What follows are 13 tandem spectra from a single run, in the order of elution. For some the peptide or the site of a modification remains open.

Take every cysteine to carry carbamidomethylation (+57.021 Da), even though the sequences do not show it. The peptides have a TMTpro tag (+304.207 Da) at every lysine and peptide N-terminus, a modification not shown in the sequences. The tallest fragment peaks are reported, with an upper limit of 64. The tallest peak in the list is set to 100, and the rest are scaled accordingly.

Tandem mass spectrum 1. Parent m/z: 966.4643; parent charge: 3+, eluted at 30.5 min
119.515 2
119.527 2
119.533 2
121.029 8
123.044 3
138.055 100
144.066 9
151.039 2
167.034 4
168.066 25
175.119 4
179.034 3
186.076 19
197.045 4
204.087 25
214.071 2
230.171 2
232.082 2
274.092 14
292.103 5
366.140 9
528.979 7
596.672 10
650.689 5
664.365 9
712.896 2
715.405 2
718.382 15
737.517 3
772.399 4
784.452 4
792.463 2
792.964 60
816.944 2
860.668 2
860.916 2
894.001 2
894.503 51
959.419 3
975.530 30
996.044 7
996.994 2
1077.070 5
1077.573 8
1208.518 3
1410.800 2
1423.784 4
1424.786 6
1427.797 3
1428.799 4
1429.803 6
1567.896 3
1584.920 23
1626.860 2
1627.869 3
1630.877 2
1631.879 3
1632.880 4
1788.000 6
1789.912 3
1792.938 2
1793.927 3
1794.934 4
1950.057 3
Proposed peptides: no confident match

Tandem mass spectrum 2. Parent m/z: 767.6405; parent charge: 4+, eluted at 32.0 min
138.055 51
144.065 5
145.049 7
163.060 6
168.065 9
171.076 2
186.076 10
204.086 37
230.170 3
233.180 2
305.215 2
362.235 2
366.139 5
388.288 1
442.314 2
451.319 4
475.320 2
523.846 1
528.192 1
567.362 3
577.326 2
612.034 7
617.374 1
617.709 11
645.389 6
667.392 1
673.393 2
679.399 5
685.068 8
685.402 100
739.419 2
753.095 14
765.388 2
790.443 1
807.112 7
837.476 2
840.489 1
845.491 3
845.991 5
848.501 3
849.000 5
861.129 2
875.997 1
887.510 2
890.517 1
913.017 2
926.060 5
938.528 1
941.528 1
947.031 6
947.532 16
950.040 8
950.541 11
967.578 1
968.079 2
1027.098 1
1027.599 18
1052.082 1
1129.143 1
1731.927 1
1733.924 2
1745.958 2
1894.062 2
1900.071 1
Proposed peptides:
- GIN(HexNAc2Hex5)ESYKK	90%
Assignments: 138.055 (oxonium HexNAc fragment), 144.065 (oxonium HexNAc fragment), 168.065 (oxonium HexNAc-2H2O), 186.076 (oxonium HexNAc-H2O), 204.086 (oxonium HexNAc), 305.215 (tag ion), 362.235 (b1), 366.139 (oxonium HexHexNAc), 442.314 (y2²⁺), 451.319 (y1), 475.320 (b2), 523.846 (y3²⁺), 528.192 (oxonium Hex2HexNAc), 567.362 (y4²⁺), 617.709 (Y0³⁺), 685.402 (Y1³⁺), 753.095 (Y2³⁺), 807.112 (Y3³⁺), 861.129 (Y4³⁺), 926.060 (Y0²⁺), 1027.599 (Y1²⁺), 1129.143 (Y2²⁺)

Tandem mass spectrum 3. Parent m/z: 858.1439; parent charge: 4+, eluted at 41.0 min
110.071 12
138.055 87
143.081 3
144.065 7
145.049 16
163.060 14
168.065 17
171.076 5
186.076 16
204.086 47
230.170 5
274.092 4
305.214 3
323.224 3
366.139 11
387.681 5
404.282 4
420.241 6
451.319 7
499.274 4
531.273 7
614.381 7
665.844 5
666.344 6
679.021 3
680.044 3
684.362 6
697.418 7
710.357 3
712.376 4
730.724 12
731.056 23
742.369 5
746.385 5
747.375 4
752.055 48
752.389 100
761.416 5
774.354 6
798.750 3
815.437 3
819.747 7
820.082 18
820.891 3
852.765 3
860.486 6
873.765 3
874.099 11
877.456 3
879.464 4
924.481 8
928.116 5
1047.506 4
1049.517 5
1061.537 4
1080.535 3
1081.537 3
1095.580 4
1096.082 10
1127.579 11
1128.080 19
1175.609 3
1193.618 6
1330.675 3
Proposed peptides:
- DLN(HexNAc2Hex6)ETIHYM(ox)YK	90%
Assignments: 110.071 (imm H), 138.055 (oxonium HexNAc fragment), 144.065 (oxonium HexNAc fragment), 168.065 (oxonium HexNAc-2H2O), 186.076 (oxonium HexNAc-H2O), 204.086 (oxonium HexNAc), 305.214 (tag ion), 366.139 (oxonium HexHexNAc), 420.241 (b1), 451.319 (y1), 499.274 (y5-CH4SO²⁺), 531.273 (y5²⁺), 614.381 (y2), 684.362 (Y0³⁺), 697.418 (y3-CH4SO), 752.055 (Y1³⁺), 752.389 (Y1³⁺ M+1), 761.416 (y3), 819.747 (Y2³⁺), 820.082 (Y2³⁺ M+1), 860.486 (y4-CH4SO), 873.765 (Y3³⁺), 877.456 (b5), 924.481 (y4), 1061.537 (y5)

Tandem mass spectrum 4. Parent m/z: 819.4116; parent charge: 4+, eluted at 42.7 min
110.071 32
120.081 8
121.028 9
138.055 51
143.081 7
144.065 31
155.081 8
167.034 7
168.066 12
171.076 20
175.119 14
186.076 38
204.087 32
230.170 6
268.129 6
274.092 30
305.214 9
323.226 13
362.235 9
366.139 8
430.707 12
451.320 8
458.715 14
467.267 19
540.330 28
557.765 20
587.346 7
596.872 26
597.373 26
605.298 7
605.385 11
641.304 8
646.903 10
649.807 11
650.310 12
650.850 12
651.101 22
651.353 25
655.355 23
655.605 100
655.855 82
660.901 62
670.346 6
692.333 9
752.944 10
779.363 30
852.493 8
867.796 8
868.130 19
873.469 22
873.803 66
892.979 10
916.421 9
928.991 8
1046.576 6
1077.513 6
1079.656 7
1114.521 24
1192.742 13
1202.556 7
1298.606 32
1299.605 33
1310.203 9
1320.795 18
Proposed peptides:
- RTFVLSALQPSPTHSSSNTQR + O-linked sugar of composition HexNAc1Hex1NeuAc1 (+656.228 Da) (site open)	90%
Assignments: 110.071 (imm H), 120.081 (imm F), 138.055 (oxonium HexNAc fragment), 144.065 (oxonium HexNAc fragment), 168.066 (oxonium HexNAc-2H2O), 175.119 (y1), 186.076 (oxonium HexNAc-H2O), 204.087 (oxonium HexNAc), 274.092 (oxonium NeuAc-H2O), 305.214 (tag ion), 366.139 (oxonium HexHexNAc), 458.715 (y8²⁺), 540.330 (b7²⁺), 557.765 (y10²⁺), 596.872 (b8²⁺), 597.373 (b8²⁺ M+1), 605.298 (y5), 649.807 (y12²⁺), 650.310 (y12²⁺ M+1), 655.355 (Y0⁴⁺), 660.901 (b9²⁺), 692.333 (y6), 752.944 (b11²⁺), 779.363 (y7), 873.469 (Y0³⁺), 873.803 (Y0³⁺ M+1), 916.421 (y8), 1079.656 (b7), 1114.521 (y10), 1192.742 (b8), 1298.606 (y12), 1299.605 (y12 M+1), 1320.795 (b9)

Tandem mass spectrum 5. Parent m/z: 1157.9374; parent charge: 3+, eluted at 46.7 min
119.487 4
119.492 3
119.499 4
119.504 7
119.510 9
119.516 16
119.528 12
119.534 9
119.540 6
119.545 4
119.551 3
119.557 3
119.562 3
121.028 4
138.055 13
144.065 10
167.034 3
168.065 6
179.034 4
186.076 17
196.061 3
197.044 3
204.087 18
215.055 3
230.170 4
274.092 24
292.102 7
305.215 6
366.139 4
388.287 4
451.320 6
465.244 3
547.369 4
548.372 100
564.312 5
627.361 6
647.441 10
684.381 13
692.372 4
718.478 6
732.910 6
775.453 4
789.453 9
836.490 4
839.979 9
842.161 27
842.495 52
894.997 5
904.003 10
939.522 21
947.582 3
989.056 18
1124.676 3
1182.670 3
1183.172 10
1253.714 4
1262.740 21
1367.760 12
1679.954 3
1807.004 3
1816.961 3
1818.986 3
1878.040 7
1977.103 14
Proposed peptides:
- CVQKENPLT(O-HexNAc1Hex1NeuAc2)QAVPK	90%
Assignments: 138.055 (oxonium HexNAc fragment), 144.065 (oxonium HexNAc fragment), 168.065 (oxonium HexNAc-2H2O), 186.076 (oxonium HexNAc-H2O), 204.087 (oxonium HexNAc), 274.092 (oxonium NeuAc-H2O), 292.102 (oxonium NeuAc), 305.215 (tag ion), 366.139 (oxonium HexHexNAc), 451.320 (y1), 465.244 (b1), 548.372 (y2), 564.312 (b2), 627.361 (b5²⁺), 647.441 (y3), 684.381 (b6²⁺), 692.372 (b3), 718.478 (y4), 732.910 (b7²⁺), 789.453 (b8²⁺), 839.979 (b9²⁺), 842.161 (Y0³⁺), 842.495 (Y0³⁺ M+1), 894.997 (b10-H2O²⁺), 904.003 (b10²⁺), 939.522 (b11²⁺), 947.582 (y6), 989.056 (b12²⁺), 1124.676 (b4), 1253.714 (b5), 1262.740 (Y0²⁺), 1367.760 (b6), 1807.004 (b10), 1878.040 (b11), 1977.103 (b12)

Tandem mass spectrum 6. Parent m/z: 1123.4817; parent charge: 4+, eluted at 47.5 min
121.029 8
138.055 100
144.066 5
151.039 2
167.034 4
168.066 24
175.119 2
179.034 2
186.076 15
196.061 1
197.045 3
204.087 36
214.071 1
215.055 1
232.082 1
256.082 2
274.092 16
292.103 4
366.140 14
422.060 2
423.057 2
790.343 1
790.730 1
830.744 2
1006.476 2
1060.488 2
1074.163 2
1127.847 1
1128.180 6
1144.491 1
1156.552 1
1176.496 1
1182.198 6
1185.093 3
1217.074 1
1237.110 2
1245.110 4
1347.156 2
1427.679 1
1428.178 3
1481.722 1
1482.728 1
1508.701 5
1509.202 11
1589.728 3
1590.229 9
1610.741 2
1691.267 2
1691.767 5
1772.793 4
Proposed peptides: unknown

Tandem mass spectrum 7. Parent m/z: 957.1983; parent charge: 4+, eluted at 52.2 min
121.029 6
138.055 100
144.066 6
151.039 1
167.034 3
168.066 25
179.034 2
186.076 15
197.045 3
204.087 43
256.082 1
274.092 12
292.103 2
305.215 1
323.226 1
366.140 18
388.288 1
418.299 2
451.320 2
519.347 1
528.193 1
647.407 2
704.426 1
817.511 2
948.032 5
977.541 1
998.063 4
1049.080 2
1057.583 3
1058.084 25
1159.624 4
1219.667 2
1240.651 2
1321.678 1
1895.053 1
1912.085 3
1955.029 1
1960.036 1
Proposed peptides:
- LTQGICLEQN(HexNAc4Hex5NeuAc1)K	90%
Assignments: 138.055 (oxonium HexNAc fragment), 144.066 (oxonium HexNAc fragment), 168.066 (oxonium HexNAc-2H2O), 186.076 (oxonium HexNAc-H2O), 204.087 (oxonium HexNAc), 274.092 (oxonium NeuAc-H2O), 292.103 (oxonium NeuAc), 305.215 (tag ion), 366.140 (oxonium HexHexNAc), 418.299 (b1), 451.320 (y1), 519.347 (b2), 528.193 (oxonium Hex2HexNAc), 647.407 (b3), 704.426 (b4), 817.511 (b5), 977.541 (b6), 1058.084 (Y1²⁺), 1159.624 (Y2²⁺), 1219.667 (b8), 1240.651 (Y3²⁺), 1321.678 (Y4²⁺), 1912.085 (Y0)

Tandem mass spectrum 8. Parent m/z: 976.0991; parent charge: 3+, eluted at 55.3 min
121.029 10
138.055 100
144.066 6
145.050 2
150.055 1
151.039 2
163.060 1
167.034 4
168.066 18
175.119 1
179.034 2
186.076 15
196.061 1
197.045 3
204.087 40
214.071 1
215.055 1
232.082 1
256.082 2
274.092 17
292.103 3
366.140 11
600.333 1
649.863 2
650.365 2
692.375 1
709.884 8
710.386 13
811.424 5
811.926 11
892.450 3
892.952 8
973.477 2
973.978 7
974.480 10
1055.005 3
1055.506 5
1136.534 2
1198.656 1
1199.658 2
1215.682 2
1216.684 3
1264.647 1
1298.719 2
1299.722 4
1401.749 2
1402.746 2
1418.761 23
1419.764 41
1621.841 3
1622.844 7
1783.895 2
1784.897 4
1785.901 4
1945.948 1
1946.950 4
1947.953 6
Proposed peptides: no reliable match

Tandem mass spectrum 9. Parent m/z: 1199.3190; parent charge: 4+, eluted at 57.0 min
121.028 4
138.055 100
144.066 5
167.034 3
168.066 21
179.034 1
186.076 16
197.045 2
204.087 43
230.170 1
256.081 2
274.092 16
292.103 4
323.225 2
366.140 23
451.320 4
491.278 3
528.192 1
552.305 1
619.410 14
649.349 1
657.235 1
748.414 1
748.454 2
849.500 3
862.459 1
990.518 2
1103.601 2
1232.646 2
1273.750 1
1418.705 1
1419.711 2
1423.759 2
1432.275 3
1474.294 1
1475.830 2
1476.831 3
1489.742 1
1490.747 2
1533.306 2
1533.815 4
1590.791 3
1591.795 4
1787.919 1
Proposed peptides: no reliable match

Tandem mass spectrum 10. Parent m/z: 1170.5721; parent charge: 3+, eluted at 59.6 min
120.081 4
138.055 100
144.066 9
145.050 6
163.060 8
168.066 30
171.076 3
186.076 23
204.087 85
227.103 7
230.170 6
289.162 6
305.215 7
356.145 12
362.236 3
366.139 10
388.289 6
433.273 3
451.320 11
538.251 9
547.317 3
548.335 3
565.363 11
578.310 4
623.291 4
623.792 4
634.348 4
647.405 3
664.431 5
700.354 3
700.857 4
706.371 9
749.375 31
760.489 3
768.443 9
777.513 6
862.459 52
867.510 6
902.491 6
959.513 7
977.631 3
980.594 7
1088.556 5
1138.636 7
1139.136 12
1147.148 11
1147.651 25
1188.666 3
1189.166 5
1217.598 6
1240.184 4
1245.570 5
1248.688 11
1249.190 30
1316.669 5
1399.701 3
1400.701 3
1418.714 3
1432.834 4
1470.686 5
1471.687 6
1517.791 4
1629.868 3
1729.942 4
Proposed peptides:
- GANSDLPEEVTVLVN(HexNAc2Hex5)K	90%
Assignments: 138.055 (oxonium HexNAc fragment), 144.066 (oxonium HexNAc fragment), 168.066 (oxonium HexNAc-2H2O), 186.076 (oxonium HexNAc-H2O), 204.087 (oxonium HexNAc), 227.103 (PE internal), 305.215 (tag ion), 356.145 (PEE internal), 362.236 (b1), 366.139 (oxonium HexHexNAc), 433.273 (b2), 451.320 (y1), 547.317 (b3), 548.335 (y2-NH3), 565.363 (y2), 634.348 (b4), 647.405 (y3-NH3), 664.431 (y3), 749.375 (b5), 760.489 (y4-NH3), 777.513 (y4), 862.459 (b6), 959.513 (b7), 977.631 (y6), 1088.556 (b8), 1147.148 (Y0²⁺), 1147.651 (Y0²⁺ M+1), 1217.598 (b9), 1248.688 (Y1²⁺), 1249.190 (Y1²⁺ M+1), 1316.669 (b10), 1399.701 (b11-H2O), 1400.701 (b11-H2O M+1), 1629.868 (b13), 1729.942 (y13-NH3)

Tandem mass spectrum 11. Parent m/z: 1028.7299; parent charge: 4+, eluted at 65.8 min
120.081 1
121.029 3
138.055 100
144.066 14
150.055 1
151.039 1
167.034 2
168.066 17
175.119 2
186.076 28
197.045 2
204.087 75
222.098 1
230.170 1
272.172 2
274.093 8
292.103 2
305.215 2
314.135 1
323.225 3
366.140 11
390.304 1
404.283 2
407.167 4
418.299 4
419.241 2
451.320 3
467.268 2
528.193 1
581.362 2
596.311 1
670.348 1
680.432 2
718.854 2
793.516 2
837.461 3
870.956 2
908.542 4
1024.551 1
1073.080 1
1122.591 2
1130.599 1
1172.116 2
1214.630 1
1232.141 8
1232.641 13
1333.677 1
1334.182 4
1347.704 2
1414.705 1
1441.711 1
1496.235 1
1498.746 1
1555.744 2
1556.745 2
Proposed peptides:
- IYVLDGTQNDTAFVFPR carrying about 1851 Da of N-glycan of unsettled composition, taking the precursor as the M+1 isotope peak	90%
Assignments: 120.081 (imm F), 138.055 (oxonium HexNAc fragment), 144.066 (oxonium HexNAc fragment), 168.066 (oxonium HexNAc-2H2O), 175.119 (y1), 186.076 (oxonium HexNAc-H2O), 204.087 (oxonium HexNAc), 272.172 (y2), 305.215 (tag ion), 366.140 (oxonium HexHexNAc), 390.304 (a1), 418.299 (b1), 419.241 (y3), 528.193 (oxonium Hex2HexNAc), 581.362 (b2), 680.432 (b3), 793.516 (b4), 837.461 (y7), 908.542 (b5), 1130.599 (Y0²⁺), 1232.141 (Y1²⁺), 1232.641 (Y1²⁺ M+1), 1333.677 (Y2²⁺), 1414.705 (Y3²⁺)

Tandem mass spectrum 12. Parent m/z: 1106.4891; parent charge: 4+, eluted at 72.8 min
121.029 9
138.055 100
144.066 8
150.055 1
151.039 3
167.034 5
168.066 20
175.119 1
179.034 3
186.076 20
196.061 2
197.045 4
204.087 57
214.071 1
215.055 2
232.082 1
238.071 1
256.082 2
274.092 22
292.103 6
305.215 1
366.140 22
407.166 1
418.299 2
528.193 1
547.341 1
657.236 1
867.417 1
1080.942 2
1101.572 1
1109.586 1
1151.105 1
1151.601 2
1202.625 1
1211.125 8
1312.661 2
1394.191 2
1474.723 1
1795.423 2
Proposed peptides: unassigned

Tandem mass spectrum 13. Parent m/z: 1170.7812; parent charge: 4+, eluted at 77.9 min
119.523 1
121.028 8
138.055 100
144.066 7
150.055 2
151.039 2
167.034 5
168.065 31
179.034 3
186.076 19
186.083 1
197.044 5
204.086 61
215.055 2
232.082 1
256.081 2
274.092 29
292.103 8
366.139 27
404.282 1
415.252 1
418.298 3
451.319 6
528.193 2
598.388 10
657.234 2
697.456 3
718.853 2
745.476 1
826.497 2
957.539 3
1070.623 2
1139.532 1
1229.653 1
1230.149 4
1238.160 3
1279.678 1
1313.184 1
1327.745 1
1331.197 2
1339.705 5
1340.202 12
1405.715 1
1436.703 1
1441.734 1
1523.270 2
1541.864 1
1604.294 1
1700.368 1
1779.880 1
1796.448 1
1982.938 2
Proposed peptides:
- LGACN(HexNAc4Hex5NeuAc2)DTLQQLMEVFK	90%
Assignments: 138.055 (oxonium HexNAc fragment), 144.066 (oxonium HexNAc fragment), 168.065 (oxonium HexNAc-2H2O), 186.076 (oxonium HexNAc-H2O), 204.086 (oxonium HexNAc), 274.092 (oxonium NeuAc-H2O), 292.103 (oxonium NeuAc), 366.139 (oxonium HexHexNAc), 418.298 (b1), 451.319 (y1), 528.193 (oxonium Hex2HexNAc), 598.388 (y2), 657.234 (oxonium HexHexNAcNeuAc), 697.456 (y3), 826.497 (y4), 957.539 (y5), 1070.623 (y6), 1238.160 (Y0²⁺), 1339.705 (Y1²⁺), 1340.202 (Y1²⁺ M+1), 1405.715 (b10)

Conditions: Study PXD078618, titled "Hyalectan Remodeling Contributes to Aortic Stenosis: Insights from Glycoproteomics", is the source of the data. Origin (species): Homo sapiens. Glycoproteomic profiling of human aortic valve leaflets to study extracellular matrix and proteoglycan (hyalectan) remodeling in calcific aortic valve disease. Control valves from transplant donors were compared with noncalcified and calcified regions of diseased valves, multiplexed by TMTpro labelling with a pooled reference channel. Sample details: material: aortic valve leaflet; extract: guanidine HCl extract, glycopeptide enriched (HILIC-Z); multiplexed groups: control valve, noncalcified and calcified regions of diseased valve, pooled reference. Digestion of the proteins employed trypsin. MS/MS on Orbitrap Ascend, fragmentation by HCD.